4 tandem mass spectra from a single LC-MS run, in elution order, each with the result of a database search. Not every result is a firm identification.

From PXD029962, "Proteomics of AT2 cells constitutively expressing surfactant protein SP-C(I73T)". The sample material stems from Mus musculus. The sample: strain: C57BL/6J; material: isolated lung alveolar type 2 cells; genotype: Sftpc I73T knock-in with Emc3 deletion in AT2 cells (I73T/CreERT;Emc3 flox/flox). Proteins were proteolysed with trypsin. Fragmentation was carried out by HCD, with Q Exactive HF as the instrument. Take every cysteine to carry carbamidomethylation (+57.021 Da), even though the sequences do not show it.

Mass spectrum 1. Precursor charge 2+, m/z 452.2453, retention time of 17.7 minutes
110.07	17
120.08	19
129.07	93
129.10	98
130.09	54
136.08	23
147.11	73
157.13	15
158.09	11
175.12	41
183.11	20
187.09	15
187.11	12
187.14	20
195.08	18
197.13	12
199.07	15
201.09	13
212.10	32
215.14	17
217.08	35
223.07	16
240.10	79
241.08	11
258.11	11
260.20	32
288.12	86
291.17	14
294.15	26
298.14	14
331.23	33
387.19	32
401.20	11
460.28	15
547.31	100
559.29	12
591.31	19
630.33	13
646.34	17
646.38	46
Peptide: none found

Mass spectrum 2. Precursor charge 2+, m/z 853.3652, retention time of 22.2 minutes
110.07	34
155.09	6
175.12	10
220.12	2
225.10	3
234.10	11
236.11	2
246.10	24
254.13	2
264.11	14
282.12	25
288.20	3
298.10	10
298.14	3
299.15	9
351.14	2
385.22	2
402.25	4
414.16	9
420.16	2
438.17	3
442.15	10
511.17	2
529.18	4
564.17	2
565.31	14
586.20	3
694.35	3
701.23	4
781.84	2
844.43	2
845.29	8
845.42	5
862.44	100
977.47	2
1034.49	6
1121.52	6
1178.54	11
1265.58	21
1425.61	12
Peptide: no confident match

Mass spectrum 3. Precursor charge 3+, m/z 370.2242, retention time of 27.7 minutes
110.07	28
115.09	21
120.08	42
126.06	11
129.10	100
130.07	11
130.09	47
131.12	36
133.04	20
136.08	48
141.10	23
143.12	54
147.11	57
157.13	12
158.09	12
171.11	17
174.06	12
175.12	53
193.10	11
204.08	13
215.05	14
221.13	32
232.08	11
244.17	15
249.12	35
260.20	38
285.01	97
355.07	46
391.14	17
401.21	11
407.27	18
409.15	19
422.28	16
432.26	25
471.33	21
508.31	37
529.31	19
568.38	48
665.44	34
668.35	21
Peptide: AVLCPPPVKK [very likely, 95%]
Assigned peaks:
* 147.11 = y1
* 471.33 = y4
* 568.38 = y5
* 665.44 = y6
* 171.11 = b2
* 129.10 = y1-H2O
* 130.09 = y1-NH3
* 143.12 = a2
* 422.28 = internal PPVK
* 133.04 = imm. C(cam)

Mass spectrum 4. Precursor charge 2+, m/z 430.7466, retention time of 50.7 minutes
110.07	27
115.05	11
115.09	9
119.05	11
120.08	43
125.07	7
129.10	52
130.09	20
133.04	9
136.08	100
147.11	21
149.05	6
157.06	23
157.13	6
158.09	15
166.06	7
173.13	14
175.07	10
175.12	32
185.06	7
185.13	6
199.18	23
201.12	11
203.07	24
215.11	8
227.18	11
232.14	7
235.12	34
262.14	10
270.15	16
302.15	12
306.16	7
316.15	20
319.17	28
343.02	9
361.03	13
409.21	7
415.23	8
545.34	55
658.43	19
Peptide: SDLLLSGR [very likely, 85%]
Protein's organism: Mus musculus
Assigned peaks:
* 175.12 = y1
* 232.14 = y2
* 319.17 = y3
* 545.34 = y5
* 658.43 = y6
* 203.07 = b2
* 316.15 = b3
* 158.09 = y1-NH3
* 215.11 = y2-NH3
* 302.15 = y3-NH3
* 415.23 = y4-NH3
* 185.06 = b2-H2O
* 175.07 = a2